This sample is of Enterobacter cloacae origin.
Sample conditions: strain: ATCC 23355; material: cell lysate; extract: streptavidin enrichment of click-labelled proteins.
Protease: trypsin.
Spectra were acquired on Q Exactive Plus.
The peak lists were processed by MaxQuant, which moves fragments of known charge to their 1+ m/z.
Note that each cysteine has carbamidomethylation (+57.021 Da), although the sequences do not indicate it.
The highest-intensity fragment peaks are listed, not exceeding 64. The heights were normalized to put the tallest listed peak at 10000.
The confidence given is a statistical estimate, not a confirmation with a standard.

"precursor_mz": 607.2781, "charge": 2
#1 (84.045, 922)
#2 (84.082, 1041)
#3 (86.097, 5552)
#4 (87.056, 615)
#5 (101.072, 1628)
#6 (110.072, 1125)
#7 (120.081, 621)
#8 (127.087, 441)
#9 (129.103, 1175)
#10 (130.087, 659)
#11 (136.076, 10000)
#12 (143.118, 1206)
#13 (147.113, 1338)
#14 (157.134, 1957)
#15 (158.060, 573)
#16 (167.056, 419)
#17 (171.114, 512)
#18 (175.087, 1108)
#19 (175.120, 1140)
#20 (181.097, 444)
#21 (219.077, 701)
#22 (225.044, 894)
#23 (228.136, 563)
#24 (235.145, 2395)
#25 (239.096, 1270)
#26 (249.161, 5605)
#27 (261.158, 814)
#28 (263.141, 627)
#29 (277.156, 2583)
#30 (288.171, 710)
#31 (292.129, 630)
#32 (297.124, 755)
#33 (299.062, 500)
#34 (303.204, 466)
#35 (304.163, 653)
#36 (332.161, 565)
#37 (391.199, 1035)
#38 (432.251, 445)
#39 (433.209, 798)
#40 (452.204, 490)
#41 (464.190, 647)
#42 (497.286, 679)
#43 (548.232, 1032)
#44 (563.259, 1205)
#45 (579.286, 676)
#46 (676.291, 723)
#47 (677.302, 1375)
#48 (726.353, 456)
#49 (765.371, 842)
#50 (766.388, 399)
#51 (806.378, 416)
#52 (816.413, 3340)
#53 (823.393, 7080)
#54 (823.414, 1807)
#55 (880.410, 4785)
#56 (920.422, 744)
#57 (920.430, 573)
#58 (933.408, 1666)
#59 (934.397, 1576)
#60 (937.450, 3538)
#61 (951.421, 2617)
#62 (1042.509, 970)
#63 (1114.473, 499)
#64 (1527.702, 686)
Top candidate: VYQFQDEER, probability 99%
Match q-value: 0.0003
From protein: Stress response kinase A (srkA, A0A2T4XUD1)
Location: 41-49
Organism: Enterobacter cloacae
Neutral mass: 1212.542 Da
Residues the ladder does not order: none
Fragment matches: imm E-H2O (84.05) | imm Q (101.07) | imm F (120.08) | imm Y (136.08) | y1+ (175.12) | a2+ (235.15) | b2+ (263.14) | y2+ (304.16) | b3+ (391.20) | y3+ (433.21) | y4+ (548.23) | y5+ (676.29) | y7-H2O+ (933.41) | y7-NH3+ (934.40) | y7+ (951.42) | y8+ (1114.47)